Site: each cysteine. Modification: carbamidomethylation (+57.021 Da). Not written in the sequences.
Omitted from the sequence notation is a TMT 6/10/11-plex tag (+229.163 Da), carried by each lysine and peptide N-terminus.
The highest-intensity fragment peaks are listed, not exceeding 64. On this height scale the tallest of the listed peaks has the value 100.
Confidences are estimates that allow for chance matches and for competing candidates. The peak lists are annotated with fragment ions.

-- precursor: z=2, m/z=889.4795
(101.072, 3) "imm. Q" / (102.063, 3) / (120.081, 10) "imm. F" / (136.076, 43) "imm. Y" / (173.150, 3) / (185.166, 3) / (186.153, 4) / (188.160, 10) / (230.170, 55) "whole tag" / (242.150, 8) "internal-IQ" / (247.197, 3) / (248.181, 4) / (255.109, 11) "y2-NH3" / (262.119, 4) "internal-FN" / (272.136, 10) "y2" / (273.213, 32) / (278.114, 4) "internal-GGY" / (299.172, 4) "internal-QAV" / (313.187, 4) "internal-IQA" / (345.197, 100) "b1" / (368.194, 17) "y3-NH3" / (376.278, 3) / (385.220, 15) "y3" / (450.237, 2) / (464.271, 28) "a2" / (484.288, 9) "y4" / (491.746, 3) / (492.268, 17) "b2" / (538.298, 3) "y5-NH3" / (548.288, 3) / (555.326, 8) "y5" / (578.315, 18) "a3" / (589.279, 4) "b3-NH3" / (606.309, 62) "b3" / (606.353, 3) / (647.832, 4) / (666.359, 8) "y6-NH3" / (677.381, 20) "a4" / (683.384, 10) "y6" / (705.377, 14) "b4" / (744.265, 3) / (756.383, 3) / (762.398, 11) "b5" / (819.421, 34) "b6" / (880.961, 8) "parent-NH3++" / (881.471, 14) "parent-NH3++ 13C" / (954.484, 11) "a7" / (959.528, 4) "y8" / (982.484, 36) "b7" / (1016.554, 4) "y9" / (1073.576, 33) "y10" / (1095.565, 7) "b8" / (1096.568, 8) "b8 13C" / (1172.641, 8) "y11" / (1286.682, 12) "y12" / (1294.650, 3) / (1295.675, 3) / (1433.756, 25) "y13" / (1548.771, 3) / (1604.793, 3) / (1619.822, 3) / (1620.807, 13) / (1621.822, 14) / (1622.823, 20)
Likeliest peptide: DFNVGGYIQAVLD(-18.01)R
Conf.: favoured, 80%
Alternative assignments: none
Precursor neutral mass: 1776.944 Da

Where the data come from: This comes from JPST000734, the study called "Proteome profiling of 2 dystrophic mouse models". Sample species: Mus musculus. Sample conditions: strain: C57BL/6 background; material: tibialis anterior muscle; health: mixed: healthy and Duchenne muscular dystrophy models; time: 80 weeks of age; multiplexed genotypes: wild type, mdx, mdx52 (3 mice each); fraction: IEF fraction 72. The proteins had been digested by trypsin. These are HCD spectra acquired on Q Exactive.